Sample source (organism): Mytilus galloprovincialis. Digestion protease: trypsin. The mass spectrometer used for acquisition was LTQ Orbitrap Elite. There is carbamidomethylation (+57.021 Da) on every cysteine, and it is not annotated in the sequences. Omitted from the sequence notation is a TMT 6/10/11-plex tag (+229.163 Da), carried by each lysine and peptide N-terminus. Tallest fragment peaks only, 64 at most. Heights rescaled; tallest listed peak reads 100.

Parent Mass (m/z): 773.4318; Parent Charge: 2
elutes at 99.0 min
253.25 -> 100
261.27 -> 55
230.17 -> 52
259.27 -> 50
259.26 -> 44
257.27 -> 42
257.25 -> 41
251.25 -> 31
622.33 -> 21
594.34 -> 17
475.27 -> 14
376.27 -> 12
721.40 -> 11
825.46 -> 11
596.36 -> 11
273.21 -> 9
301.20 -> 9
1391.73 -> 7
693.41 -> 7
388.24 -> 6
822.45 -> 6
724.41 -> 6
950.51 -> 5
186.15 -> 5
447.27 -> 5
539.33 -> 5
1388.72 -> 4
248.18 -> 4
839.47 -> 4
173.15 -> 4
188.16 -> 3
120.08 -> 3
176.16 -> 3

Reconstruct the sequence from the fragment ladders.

For precursor m/z 773.4318 and charge 2+: neutral mass 1544.849 Da.

y series, C-terminal residue first, counted from water plus a proton (19.018):
y1 376.27: +357.25 = K(+229.16)
y2 539.33: +163.06 = Y
y3 596.36: +57.03 = G
y4 724.41: +128.05 = Q
y5 825.46: +101.05 = T
End of the y ladder to MH+: 720.40 = a gap, left open

b ions, from the N-terminus, starting at a proton (1.007):
b1 301.20: +300.19 = A with the terminal +229.16
b2 388.24: +87.04 = S
b3 475.27: +87.03 = S
b4 622.33: +147.06 = F
b5 721.40: +99.07 = V
b6 822.45: +101.05 = T
b7 950.51: +128.06 = Q
Whole peptide (MH+, less water) minus the last b ion: 577.34 = a gap, left open

Peptide match ASSFVTQGYK; calc. mass 1544.860 Da.

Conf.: 99%
Assignments:
immonium F 120.08
cleaved tag 230.17
a1 273.21
b1 301.20
y1 376.27
b2 388.24
a3 447.27
b3 475.27
y2 539.33
a4 594.34
y3 596.36
b4 622.33
a5 693.41
b5 721.40
y4 724.41
b6 822.45
y5 825.46
b7 950.51